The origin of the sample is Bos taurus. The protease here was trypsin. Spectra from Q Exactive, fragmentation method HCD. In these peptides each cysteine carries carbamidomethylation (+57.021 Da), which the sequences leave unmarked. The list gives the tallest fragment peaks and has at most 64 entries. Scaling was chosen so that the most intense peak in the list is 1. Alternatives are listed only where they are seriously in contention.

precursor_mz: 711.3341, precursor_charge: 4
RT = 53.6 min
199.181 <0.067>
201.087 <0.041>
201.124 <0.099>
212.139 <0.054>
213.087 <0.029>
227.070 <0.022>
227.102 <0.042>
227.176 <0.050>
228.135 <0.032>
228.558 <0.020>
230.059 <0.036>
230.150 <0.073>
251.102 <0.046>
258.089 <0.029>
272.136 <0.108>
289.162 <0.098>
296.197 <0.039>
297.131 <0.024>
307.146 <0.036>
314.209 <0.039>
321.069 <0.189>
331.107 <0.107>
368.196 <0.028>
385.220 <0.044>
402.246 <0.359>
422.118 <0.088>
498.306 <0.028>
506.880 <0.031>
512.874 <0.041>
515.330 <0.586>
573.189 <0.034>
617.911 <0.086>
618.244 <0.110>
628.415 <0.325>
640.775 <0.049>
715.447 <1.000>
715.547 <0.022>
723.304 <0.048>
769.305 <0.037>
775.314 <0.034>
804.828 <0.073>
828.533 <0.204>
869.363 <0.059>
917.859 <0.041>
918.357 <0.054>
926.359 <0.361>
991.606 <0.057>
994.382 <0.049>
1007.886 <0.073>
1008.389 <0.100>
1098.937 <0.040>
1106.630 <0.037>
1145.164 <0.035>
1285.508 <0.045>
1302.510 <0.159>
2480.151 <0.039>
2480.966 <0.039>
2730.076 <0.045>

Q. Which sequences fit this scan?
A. CCTKPESERMPCAEDYLSLILNR 0.99

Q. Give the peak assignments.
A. internal LI-CO = 199.18; internal AE = 201.09; internal LS = 201.12; internal TK-H2O = 212.14; internal PE = 227.10; internal LI = 227.18; internal LN = 228.14; internal TK = 230.15; internal PC = 258.09; y2-NH3 = 272.14; y2 = 289.16; internal LSL-H2O = 296.20; internal LSL = 314.21; b2 = 321.07; y3-NH3 = 385.22; y3 = 402.25; b3 = 422.12; y4-NH3 = 498.31; b12^3 = 512.87; y4 = 515.33; b15^3 = 617.91; b15^3 iso1 = 618.24; y5 = 628.42; y6 = 715.45; y7 = 828.53; b15^2 = 926.36; b16^2 = 1007.89; b16^2 iso1 = 1008.39; b18-H2O^2 = 1098.94; y9 = 1106.63

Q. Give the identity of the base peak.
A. m/z 715.447: y6, the last 6 residues (SLILNR), charge 1+.

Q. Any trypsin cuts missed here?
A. 1 found, after R9.